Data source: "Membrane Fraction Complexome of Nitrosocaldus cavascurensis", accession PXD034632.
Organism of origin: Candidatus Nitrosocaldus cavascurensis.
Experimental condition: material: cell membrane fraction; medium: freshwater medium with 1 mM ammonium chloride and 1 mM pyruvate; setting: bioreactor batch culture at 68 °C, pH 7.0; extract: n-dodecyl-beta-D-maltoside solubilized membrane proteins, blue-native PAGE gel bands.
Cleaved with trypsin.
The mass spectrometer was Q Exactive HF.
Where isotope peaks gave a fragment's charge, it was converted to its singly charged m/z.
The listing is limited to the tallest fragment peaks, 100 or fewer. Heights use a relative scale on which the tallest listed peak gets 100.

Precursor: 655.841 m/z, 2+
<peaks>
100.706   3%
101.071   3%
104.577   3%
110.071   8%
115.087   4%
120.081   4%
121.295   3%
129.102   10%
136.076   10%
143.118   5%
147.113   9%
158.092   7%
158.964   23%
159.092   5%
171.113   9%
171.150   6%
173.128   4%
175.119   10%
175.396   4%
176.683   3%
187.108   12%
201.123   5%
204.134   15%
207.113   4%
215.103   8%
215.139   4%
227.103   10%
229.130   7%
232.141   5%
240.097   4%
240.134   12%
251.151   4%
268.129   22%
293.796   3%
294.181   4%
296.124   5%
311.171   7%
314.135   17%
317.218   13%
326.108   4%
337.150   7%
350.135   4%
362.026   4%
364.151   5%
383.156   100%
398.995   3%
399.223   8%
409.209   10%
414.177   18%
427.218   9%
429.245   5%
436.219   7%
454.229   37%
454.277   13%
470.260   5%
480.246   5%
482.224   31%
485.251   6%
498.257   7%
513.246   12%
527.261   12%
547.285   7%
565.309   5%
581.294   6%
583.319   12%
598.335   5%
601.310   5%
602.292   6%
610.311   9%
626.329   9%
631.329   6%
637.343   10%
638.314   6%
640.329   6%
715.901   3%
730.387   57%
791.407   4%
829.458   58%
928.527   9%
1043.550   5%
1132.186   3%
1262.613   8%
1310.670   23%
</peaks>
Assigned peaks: 101.07 imm. Q; 110.07 imm. H; 120.08 imm. F; 129.10 y1-H2O; 143.12 IG-CO internal; 147.11 y1; 171.11 IG internal; 187.11 y2-NH3; 204.13 y2; 215.10 VD internal; 240.13 a3; 251.15 HI internal; 268.13 b3; 317.22 y3; 383.16 b4; 414.18 FEH internal; 454.23 a5; 454.28 y4; 482.22 b5; 513.25 VFEH internal; 527.26 FEHI internal; 565.31 y5-H2O; 581.29 b6; 583.32 y5; 730.39 y6; 829.46 y7; 928.53 y8; 1043.55 y9; 1310.67 parent
First choice: [Gln->pyro-Glu]-QGVDVVFEHIGK, 99%
PTMs: cyclisation to pyroglutamate on the N-terminus
Molecular formula: C60H91N15O18
Theoretical neutral mass: 1309.6667 Da
Explained intensity: 61%
Bond coverage: 9 of 11
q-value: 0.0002
Taxon: Candidatus Nitrosocaldus
Measured neutral mass: 1309.667 Da
Residues the ladder does not order: Q1-V3